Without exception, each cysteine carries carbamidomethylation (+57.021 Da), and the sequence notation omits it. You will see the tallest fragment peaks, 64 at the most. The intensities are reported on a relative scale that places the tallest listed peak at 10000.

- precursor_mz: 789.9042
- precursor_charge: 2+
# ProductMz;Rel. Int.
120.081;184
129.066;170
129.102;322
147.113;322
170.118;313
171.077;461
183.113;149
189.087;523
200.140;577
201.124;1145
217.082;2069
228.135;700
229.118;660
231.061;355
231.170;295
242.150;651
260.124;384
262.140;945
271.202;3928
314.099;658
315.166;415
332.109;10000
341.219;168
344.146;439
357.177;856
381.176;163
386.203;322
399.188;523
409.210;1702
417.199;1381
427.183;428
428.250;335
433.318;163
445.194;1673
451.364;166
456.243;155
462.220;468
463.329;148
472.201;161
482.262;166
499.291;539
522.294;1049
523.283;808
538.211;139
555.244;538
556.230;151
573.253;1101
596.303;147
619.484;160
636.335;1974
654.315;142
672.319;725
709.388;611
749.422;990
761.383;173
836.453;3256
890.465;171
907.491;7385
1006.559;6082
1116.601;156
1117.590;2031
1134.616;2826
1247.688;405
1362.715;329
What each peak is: 147.113: y1; 262.140: y2; 409.210: y3; 522.294: y4; 636.335: y5; 749.422: y6; 836.453: y7; 907.491: y8; 1006.559: y9; 1134.616: y10; 217.082: b2; 332.109: b3; 445.194: b4; 573.253: b5; 672.319: b6; 129.102: y1-H2O; 890.465: y8-NH3; 1116.601: y10-H2O; 1117.590: y10-NH3; 314.099: b3-H2O; 427.183: b4-H2O; 555.244: b5-H2O; 556.230: b5-NH3; 654.315: b6-H2O; 189.087: a2; 417.199: a4; 183.113: SL-H2O internal; 200.140: QV-CO internal; 201.124: SL internal; 228.135: QV internal; 229.118: DL internal; 231.061: DD internal; 242.150: LQ internal; 315.166: SLN internal; 341.219: LQV internal; 344.146: DDL internal; 357.177: DLQ internal; 386.203: QVAS internal; 428.250: SLNL internal; 456.243: DLQV internal; 472.201: DDLQ internal; 120.081: F immonium
What it could be:
#1 TDDLQVASLNLFDK | 0.99
Formula: C69H111N17O25; Calculated monoisotopic mass: 1577.7937 Da; Matched intensity: 84%; Bonds covered: 12 of 13; From protein: Iron-sulfur cluster biogenesis chaperone, mitochondrial (BJF96_g2420, A0A2J8CSB9); Residues: 632-645; Observed mass: 1577.794 Da

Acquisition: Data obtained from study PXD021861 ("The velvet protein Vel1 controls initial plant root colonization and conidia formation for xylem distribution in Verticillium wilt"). The sample was sourced from Verticillium dahliae JR2. Experimental condition: strain: JR2; material: mycelium; medium: potato dextrose medium; time: 72 h growth; extract: GFP-Trap affinity pull-down. Protease for the digest: trypsin. The instrument in this experiment was Q Exactive HF. Multiply charged fragments may be listed at their singly charged m/z, since the data were charge-deconvoluted.